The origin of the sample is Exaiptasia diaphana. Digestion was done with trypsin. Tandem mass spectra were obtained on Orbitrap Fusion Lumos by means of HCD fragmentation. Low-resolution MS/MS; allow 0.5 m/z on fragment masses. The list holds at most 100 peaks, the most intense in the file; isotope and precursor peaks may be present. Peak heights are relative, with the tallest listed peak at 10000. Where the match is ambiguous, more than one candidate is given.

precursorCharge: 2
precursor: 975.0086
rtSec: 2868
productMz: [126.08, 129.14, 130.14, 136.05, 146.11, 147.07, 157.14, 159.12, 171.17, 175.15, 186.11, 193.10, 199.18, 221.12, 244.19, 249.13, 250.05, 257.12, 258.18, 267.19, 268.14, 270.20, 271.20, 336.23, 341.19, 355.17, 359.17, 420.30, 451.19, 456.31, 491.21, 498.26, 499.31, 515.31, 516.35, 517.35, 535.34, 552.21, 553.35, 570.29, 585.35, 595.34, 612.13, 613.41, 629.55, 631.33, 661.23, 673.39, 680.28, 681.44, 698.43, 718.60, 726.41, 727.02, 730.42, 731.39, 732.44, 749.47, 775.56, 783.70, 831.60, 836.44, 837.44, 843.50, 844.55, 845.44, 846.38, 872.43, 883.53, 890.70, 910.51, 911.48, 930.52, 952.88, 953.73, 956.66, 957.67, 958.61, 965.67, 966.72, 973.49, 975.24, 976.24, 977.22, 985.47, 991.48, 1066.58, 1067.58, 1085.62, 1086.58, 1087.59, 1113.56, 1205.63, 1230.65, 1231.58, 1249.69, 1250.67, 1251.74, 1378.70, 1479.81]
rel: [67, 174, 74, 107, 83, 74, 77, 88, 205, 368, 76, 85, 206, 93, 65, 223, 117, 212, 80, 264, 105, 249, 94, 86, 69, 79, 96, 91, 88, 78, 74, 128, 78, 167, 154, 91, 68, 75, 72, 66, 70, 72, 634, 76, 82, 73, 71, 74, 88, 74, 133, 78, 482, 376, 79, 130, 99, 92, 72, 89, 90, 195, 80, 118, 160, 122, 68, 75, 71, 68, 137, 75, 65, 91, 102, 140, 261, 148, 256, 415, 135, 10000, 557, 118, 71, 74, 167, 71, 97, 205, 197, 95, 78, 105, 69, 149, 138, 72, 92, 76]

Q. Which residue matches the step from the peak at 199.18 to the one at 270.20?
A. The observed gap, 71.02, agrees with the residue mass of alanine (A), 71.04.

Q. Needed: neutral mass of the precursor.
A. Using (m/z − 1.00728) × 2, the mass is 1948.003 Da.

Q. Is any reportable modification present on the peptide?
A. None to report.

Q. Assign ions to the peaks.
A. 175.15 -> y1+ +R, 359.17 -> y3+ +AI, 749.47 -> y6+ +YLN, 836.44 -> y7+ +S, 965.67 -> y8+ +E, 1066.58 -> y9+ +T, 612.13 -> y10++ +R, 726.41 -> y12++ +ND, 199.18 -> b2+ +VV, 270.20 -> b3+ +A, 498.26 -> b5+ +ID, 883.53 -> b8+ +NDR, 1113.56 -> b10+ +TE, 157.14 -> y1-H2O+, 456.31 -> y4-NH3+, 1205.63 -> y10-NH3+, 595.34 -> b6-NH3+, 171.17 -> a2+, 1085.62 -> a10+, 136.05 -> imm Y, 837.44 -> y7+ isotope, 1067.58 -> y9+ isotope

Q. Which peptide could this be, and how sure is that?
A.
1. VVAIDNDRTESYLNAIR 99%

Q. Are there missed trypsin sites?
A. Missed after R8; count 1.

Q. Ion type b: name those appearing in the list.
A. b2, b3, b5, b8 and b10.